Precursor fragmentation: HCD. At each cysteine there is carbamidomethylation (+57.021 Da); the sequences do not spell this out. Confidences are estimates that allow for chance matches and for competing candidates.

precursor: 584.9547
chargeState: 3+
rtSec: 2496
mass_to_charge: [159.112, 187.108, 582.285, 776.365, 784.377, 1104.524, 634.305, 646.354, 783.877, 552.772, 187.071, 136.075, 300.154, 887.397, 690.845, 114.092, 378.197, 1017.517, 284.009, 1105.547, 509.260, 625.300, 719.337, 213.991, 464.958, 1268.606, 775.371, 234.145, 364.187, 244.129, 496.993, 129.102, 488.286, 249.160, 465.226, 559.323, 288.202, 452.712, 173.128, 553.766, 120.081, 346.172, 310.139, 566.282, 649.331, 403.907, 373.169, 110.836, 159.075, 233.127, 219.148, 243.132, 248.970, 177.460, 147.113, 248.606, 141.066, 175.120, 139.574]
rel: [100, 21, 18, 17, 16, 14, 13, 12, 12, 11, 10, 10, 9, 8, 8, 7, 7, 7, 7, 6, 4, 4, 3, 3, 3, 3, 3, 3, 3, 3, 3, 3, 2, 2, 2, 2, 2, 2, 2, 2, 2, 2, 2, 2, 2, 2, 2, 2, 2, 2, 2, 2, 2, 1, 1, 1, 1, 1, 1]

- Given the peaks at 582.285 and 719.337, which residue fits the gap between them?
  Difference 137.052, in line with histidine (H) (residue mass 137.059).

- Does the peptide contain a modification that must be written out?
  No modification to report.

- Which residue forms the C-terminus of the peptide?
  That is lysine (K).

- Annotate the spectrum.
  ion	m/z
y1 +K	147.113
y2 +S	234.145
y4 +GS	378.197
y6 +GF	582.285
y7 +H	719.337
y8 +G	776.365
y9++ +Q	452.712
y10 +L	1017.517
y10++	509.260
y11 +S	1104.524
y11++	552.772
y12++ +Y	634.305
y13++ +I	690.845
y15++ +GE	783.877
b2 +SV	187.108
b3 +G	244.129
b4 +E	373.169
y1-H2O	129.102
y9-NH3	887.397
y12-H2O++	625.300
y15-NH3++	775.371
a2	159.112
int(GE-CO)	159.075
int(GE)	187.071
int(EI)	243.132
int(GEI)	300.154
int(IYS)	364.187
imm. F	120.081
imm. Y	136.075
y15++ isotope	784.377

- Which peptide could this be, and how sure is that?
  SVGEIYSLQGHGFGSSK [99%]

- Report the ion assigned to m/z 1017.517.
  The peak at m/z 1017.517 belongs to y10, i.e. the last 10 residues (LQGHGFGSSK), charge 1+.

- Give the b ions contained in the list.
  b2, b3 and b4.

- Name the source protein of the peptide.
  Docking protein 6 (DOK6, Q6PKX4), residues 277 to 293.

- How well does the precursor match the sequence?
  The mass error is -3.2 ppm, as the calculated m/z is 584.9566.